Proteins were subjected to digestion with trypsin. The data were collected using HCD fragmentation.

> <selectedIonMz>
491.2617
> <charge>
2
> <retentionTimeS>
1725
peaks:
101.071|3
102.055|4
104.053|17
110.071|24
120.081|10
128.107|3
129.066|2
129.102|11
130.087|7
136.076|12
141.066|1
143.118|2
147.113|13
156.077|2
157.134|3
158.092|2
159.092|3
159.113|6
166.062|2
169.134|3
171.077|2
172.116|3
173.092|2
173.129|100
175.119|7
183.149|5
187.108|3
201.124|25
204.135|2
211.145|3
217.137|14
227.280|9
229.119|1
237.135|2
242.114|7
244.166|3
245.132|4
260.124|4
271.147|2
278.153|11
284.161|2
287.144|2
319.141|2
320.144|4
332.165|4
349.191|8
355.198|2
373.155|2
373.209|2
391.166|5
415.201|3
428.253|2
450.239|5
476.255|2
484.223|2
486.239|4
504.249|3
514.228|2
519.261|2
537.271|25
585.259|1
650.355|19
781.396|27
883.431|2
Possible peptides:
- SLMISTAMK - 0.99
Molecular formula: C41H76N10O13S2; Calculated mass: 980.5035 Da; Share of listed intensity explained: 67%; Backbone bonds with an ion: 7 of 8; Measured neutral mass: 980.509 Da
Identified fragments: y1 at 147.113 | y2 at 278.153 | y3 at 349.191 | y4 at 450.239 | y5 at 537.271 | y6 at 650.355 | y7 at 781.396 | b2 at 201.124 | b3 at 332.165 | y1-H2O at 129.102 | y1-NH3 at 130.087 | y5-H2O at 519.261 | a2 at 173.129 | internal TA at 173.092 | internal LM-CO at 217.137 | internal STA-H2O at 242.114 | internal LM at 245.132 | internal STA at 260.124 | internal ISTA at 373.209 | internal STAM at 391.166 | Imm-M at 104.053